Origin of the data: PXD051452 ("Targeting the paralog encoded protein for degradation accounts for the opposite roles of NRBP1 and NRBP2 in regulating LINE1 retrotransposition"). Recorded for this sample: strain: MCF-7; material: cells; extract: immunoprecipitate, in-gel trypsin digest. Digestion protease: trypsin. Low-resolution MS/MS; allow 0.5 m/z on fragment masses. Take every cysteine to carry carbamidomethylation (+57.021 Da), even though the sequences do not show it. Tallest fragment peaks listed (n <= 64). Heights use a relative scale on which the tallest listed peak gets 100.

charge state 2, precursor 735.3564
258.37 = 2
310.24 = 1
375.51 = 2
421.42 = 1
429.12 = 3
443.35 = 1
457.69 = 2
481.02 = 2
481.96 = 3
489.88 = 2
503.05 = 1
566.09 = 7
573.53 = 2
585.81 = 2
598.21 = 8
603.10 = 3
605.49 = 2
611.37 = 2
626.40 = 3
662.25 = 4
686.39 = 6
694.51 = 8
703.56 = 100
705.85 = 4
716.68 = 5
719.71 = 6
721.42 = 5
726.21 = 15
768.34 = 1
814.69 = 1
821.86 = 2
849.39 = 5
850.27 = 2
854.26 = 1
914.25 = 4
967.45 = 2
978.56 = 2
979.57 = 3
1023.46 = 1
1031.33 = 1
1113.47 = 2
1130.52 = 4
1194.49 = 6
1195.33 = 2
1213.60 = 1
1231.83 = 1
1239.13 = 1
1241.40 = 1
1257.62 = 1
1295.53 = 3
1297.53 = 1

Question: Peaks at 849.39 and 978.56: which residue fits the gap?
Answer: The gap is 129.17, which matches glutamate (E), residue mass 129.04.

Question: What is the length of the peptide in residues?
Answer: Number of residues: 12.

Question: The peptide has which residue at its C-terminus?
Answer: Arginine, written R.

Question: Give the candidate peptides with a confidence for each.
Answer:
1) FKSEEQAM[+15.9949]KAER, 0.99

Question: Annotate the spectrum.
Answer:
- y8^2, 489.88
- y10^2, 598.21
- b5-H2O, 603.10
- prec-H2O^2, 726.21
- y7, 849.39
- y7 iso1, 850.27
- b8, 967.45
- y8, 978.56
- y10, 1194.49
- y10 iso1, 1195.33
- b11, 1295.53

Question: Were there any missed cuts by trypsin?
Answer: 2 missed: after K2 and K9.

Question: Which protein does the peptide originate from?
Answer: RNA-binding protein 12B (RBM12B, Q8IXT5), residues 448 to 459.

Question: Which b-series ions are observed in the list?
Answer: b8 and b11.

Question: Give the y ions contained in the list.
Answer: y7, y8 and y10.